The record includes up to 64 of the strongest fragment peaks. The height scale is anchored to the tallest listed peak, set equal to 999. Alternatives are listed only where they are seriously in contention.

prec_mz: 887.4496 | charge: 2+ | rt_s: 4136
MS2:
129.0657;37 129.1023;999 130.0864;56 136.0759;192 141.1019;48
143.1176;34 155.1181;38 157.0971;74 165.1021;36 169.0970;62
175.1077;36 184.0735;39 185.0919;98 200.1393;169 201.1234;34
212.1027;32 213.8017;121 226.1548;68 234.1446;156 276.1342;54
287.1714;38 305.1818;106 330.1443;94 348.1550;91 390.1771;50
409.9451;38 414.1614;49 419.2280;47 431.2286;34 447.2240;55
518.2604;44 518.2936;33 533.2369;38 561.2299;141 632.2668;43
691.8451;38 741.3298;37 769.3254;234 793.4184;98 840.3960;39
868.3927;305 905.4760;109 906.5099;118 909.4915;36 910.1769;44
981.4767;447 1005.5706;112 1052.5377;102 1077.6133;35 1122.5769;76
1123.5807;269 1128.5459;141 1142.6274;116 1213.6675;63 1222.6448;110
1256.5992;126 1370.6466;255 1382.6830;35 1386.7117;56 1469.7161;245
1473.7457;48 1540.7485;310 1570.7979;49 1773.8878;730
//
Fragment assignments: 234.1446 is y2; 305.1818 is y3; 518.2936 is y5; 793.4184 is y7; 906.5099 is y8; 1005.5706 is y9; 1142.6274 is y10; 1213.6675 is y11; 414.1614 is b4; 561.2299 is b5; 632.2668 is b6; 769.3254 is b7; 868.3927 is b8; 981.4767 is b9; 1128.5459 is b10; 1256.5992 is b11; 1370.6466 is b12; 1469.7161 is b13; 1540.7485 is b14; 287.1714 is y3-18; 185.0919 is a2; 533.2369 is a5; 741.3298 is a7; 840.3960 is a8; 1773.8878 is p; 200.1393 is internal AK; 276.1342 is internal FQ; 390.1771 is internal FQN
Rank 1: (-17.03)-QTSNFAHVIFQNVAKS 0.99
Matched intensity: 57%; Backbone bonds with an ion: 11 of 15; From protein: Tax1-binding protein 1 (TAX1BP1, Q86VP1); Taxon: Homo sapiens; Measured neutral mass: 1772.885 Da; Order not shown by the fragments: Q1-N4, K15-S16

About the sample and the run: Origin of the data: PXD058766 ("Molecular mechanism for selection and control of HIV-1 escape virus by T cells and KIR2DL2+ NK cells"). The study covers Homo sapiens and Human immunodeficiency virus 1. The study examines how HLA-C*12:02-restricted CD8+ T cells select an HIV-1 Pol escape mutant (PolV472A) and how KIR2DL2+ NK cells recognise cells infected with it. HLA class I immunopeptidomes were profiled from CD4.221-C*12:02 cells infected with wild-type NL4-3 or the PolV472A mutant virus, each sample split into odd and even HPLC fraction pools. These are peptides measured without any protease digest. The peptides were measured on Q Exactive HF.